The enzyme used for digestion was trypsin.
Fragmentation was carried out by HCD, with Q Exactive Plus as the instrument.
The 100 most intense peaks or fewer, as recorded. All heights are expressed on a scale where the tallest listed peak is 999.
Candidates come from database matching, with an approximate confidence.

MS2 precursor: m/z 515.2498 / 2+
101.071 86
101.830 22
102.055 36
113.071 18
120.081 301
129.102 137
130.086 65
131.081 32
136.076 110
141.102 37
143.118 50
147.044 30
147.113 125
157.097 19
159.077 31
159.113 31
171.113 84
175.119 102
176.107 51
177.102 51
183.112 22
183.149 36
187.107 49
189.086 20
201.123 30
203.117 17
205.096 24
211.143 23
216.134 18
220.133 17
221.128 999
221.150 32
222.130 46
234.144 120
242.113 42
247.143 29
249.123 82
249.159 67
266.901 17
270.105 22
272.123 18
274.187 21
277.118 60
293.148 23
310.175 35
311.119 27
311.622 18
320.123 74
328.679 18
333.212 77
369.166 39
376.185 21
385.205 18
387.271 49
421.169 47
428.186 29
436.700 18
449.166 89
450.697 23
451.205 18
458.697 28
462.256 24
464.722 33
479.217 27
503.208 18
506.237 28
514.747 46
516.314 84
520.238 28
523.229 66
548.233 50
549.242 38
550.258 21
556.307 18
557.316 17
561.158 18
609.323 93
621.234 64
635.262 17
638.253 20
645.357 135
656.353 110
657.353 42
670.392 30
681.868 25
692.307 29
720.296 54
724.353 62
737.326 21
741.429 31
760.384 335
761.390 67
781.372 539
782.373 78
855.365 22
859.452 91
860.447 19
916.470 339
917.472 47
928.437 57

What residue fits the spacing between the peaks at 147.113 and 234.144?
The spacing comes out at 87.031. That corresponds to serine (S), residue mass 87.032.

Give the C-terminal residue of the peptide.
Lysine, K.

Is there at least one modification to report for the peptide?
No, there is none to report.

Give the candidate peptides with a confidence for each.
1. TFGDFEVSK (prob. 0.99)

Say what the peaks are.
221.128 [a(2)]; 781.372 [y(7)]; 120.081 [imm F]; 129.102 [y(1)-H2O]; 147.113 [y(1)]; 234.144 [y(2)]; 609.323 [y(5)]; 449.166 [GDFE internal]; 249.123 [b(2)]; 782.373 [y(7) isotope]; 333.212 [y(3)]; 320.123 [FGD internal]; 130.086 [y(1)-NH3]; 724.353 [y(6)]; 277.118 [FE internal]; 928.437 [y(8)]; 177.102 [FG-CO internal]; 187.107 [VS internal]; 421.169 [b(4)]; 222.130 [a(2) isotope]; 102.055 [imm E]; 464.722 [y(8)++]; 159.113 [VS-CO internal]; 506.237 [precursor-H2O++]; 462.256 [y(4)]; 205.096 [FG internal]; 376.185 [FEV internal]; 216.134 [y(2)-H2O]
Probable second peptide in the scan: LGVDEELVR/2 at m/z 515.28, with 171.113 [b(2)]; 175.119 [y(1)]; 274.187 [y(2)]; 385.205 [b(4)]; 387.271 [y(3)]; 516.314 [y(4)]; 645.357 [y(5)]; 760.384 [y(6)]; 859.452 [y(7)]; 916.470 [y(8)]